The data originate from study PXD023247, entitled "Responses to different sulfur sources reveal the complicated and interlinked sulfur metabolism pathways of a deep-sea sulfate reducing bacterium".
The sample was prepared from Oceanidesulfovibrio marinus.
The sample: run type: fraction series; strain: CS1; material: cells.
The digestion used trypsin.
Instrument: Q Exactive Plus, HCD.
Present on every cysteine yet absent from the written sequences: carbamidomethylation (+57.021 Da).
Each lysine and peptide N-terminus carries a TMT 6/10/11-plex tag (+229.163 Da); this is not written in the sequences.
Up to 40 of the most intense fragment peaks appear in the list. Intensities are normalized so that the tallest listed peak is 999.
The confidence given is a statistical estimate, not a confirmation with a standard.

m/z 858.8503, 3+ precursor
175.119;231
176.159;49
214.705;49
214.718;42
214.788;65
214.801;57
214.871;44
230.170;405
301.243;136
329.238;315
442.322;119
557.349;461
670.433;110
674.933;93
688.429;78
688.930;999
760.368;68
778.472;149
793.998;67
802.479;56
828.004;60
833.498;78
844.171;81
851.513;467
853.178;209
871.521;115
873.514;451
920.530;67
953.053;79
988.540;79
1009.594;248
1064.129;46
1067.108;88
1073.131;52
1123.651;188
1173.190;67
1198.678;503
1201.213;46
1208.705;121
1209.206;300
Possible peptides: {"VIDLYSVKPIDAGTLTIAAR": "confident"}
Explained intensity: 83%
Cleavages seen: 13 of 19
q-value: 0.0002
Measured neutral mass: 2573.529 Da
Order not shown by the fragments: P9-I10, G13-T16, I17-A19
Marked peaks:
175.119;231 = y1
176.159;49 = none
214.705;49 = none
214.718;42 = none
214.788;65 = none
214.801;57 = none
214.871;44 = none
230.170;405 = whole tag
301.243;136 = a1
329.238;315 = b1
442.322;119 = b2
557.349;461 = b3
670.433;110 = b4
674.933;93 = none
688.429;78 = none
688.930;999 = b8^2
760.368;68 = none
778.472;149 = y13^2
793.998;67 = b10^2
802.479;56 = y8
828.004;60 = y14^2
833.498;78 = b5
844.171;81 = none
851.513;467 = b11^2
853.178;209 = precursor-NH3^3
871.521;115 = y15^2
873.514;451 = y9
920.530;67 = b6
953.053;79 = y16^2
988.540;79 = y10
1009.594;248 = y17^2
1064.129;46 = b16-H2O^2
1067.108;88 = y18^2
1073.131;52 = b16^2
1123.651;188 = y19^2
1173.190;67 = none
1198.678;503 = y12
1201.213;46 = none
1208.705;121 = none
1209.206;300 = none